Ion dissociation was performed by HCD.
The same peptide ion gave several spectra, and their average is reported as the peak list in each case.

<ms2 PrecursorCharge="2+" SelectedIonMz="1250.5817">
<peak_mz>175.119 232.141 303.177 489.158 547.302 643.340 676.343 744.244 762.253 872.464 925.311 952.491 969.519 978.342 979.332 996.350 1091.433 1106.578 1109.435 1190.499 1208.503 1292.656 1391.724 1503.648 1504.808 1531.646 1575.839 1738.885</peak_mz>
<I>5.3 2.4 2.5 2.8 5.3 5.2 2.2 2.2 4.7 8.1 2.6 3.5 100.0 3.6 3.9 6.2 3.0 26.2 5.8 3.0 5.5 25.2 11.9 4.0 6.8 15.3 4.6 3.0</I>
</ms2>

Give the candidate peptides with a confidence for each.
SGDNDSADYALVWHPPVEMLAGR
Match confidence: 0.99

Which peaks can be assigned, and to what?
- 175.119: y1
- 232.141: y2
- 303.177: y3
- 489.158: b5
- 547.302: y5
- 676.343: y6
- 744.244: b8-H2O
- 762.253: b8
- 872.464: y8
- 925.311: b9
- 952.491: y9-NH3
- 969.519: y9
- 978.342: b10-H2O
- 979.332: b10-NH3
- 996.350: b10
- 1091.433: b11-H2O
- 1106.578: y10
- 1109.435: b11
- 1190.499: b12-H2O
- 1208.503: b12
- 1292.656: y11
- 1391.724: y12
- 1503.648: a14
- 1504.808: y13
- 1531.646: b14
- 1575.839: y14

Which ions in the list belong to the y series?
y1, y2, y3, y5, y6, y8, y9, y10, y11, y12, y13 and y14.

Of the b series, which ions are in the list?
b5, b8, b9, b10, b11, b12 and b14.

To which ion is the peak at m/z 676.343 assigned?
m/z 676.343 = y6; the last 6 residues (EMLAGR), charge 1+.